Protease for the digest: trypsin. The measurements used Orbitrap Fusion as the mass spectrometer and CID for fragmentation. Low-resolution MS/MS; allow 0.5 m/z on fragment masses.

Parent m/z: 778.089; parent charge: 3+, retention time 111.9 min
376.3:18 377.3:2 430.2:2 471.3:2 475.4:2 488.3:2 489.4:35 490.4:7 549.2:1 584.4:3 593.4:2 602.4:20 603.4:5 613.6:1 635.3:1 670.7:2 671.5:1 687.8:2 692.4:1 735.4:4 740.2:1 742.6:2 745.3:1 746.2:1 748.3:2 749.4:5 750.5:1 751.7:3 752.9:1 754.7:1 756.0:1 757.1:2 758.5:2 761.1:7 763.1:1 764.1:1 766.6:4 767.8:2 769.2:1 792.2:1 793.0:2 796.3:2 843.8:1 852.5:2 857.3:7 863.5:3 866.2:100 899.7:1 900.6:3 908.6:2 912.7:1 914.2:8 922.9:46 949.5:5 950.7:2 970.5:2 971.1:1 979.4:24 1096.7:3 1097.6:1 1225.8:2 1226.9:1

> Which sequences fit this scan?
[+229.1629]-SIYGEK[+42.0106]FEDENFILK[+229.1629] [very high]

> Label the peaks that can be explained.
{"376.3": "y(1)", "377.3": "y(1) iso1", "475.4": "b(6)^2", "489.4": "y(2)", "490.4": "y(2) iso1", "584.4": "y(3)-18", "602.4": "y(3)", "603.4": "y(3) iso1", "735.4": "b(10)^2", "749.4": "y(4)", "750.5": "y(4) iso1", "863.5": "y(5)", "866.2": "b(12)^2", "922.9": "b(13)^2", "949.5": "b(6)", "950.7": "b(6) iso1", "979.4": "b(14)^2", "1096.7": "b(7)", "1097.6": "b(7) iso1", "1225.8": "b(8)", "1226.9": "b(8) iso1"}